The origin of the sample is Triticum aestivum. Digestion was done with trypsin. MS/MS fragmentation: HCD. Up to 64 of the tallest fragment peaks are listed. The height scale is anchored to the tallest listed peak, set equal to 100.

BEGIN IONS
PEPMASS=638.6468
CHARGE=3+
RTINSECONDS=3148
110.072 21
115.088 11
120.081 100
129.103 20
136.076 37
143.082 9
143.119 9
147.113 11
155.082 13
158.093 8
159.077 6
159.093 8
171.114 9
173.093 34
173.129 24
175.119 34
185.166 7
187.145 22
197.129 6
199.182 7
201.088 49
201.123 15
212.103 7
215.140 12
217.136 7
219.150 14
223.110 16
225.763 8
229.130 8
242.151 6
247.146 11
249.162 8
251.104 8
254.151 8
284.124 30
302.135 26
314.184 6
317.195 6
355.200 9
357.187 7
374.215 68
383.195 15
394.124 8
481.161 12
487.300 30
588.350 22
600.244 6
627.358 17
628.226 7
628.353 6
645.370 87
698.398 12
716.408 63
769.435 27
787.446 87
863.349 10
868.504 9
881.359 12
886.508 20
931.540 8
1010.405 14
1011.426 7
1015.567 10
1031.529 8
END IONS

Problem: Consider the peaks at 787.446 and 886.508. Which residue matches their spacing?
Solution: The two peaks differ by 99.062; this matches valine (V), residue mass 99.068.

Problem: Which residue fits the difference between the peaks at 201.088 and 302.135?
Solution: The interval measures 101.047 and matches threonine (T), residue mass 101.048.

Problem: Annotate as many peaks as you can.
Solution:
y1	175.119
y3	317.195
y4	374.215
y5	487.300
y6	588.350
y7	645.370
y8	716.408
y9	787.446
y10	886.508
b2	201.088
b3	302.135
b8	881.359
y1-NH3	158.093
y2-NH3	229.130
y4-NH3	357.187
y7-H2O	627.358
y7-H2O(2+)	314.184
y8-H2O	698.398
y9-H2O	769.435
y10-H2O	868.504
y11-H2O	1015.567
b3-H2O	284.124
b4-H2O	383.195
b8-H2O	863.349
b9-H2O	1010.405
a2	173.093
internal AA-CO	115.088
internal AA	143.082
internal VA-CO	143.119
internal GT	159.077
internal VA	171.114
internal TV-CO	173.129
internal TL-CO	187.145
internal TL-H2O	197.129
internal TV	201.123
internal TL	215.140
internal FV-CO	219.150
internal SY-CO	223.110
internal VAA	242.151
internal FV	247.146
internal SY	251.104
internal YDD	394.124
internal SYDD	481.161
immonium F	120.081
immonium Y	136.076

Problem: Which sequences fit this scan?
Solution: AETVSYDDFVAAGTLGAAR, probability 99%

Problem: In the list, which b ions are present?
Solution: b2, b3 and b8.